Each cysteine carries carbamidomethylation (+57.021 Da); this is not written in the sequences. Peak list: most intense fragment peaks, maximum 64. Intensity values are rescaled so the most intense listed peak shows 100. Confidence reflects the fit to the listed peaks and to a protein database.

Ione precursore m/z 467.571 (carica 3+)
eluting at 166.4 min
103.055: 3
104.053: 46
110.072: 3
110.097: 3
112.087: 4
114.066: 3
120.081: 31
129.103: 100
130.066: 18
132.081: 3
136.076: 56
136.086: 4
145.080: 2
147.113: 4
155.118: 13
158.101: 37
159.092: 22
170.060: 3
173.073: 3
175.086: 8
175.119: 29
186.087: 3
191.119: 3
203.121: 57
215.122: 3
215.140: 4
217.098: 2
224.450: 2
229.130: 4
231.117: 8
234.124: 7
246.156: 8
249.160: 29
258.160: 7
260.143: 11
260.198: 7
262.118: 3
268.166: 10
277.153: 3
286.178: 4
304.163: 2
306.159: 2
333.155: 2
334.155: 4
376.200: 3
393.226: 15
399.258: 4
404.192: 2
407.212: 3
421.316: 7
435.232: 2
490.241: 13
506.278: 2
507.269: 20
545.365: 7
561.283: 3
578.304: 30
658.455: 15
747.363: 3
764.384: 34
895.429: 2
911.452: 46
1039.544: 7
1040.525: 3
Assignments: 175.119 y1 +R, 246.156 y2 +A, 393.226 y3 +F, 507.269 y4 +N, 578.304 y5 +A, 764.384 y6 +W, 911.452 y7 +F, 1039.544 y8 +K, 231.117 b2 +MV, 229.130 y2-NH3, 376.200 y3-NH3, 490.241 y4-NH3, 561.283 y5-NH3, 747.363 y6-NH3, 203.121 a2, 186.087 int AN, 234.124 int NF-CO, 260.143 int MK, 262.118 int NF, 306.159 int FW-CO, 333.155 int ANF, 334.155 int FW, 404.192 int ANFA, 407.212 int MKF, 506.278 int VMKF, 104.053 imm M, 112.087 imm R-NH3, 120.081 imm F, 159.092 imm W
Sequence: MVMKFWANFAR, secure, 99%
Modified residues: none
Calculated mass: 1399.6893 Da
Intensity explained: 53%
Neutral mass: 1399.691 Da

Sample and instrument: The biological source of the sample is Homo sapiens. Digestion was done with trypsin. Note that fragmentation was by HCD.